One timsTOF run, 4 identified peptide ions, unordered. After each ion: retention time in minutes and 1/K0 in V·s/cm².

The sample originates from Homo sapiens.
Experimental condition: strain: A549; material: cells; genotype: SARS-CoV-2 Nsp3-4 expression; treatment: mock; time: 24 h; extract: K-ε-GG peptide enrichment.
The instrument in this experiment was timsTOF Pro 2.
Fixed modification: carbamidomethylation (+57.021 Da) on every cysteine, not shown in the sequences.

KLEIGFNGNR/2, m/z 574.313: 27.7 min, 1/K0 0.847
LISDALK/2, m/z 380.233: 27.3 min, 1/K0 0.721
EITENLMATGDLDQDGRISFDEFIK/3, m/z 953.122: 46.6 min, 1/K0 0.969
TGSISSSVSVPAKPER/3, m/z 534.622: 24.6 min, 1/K0 0.797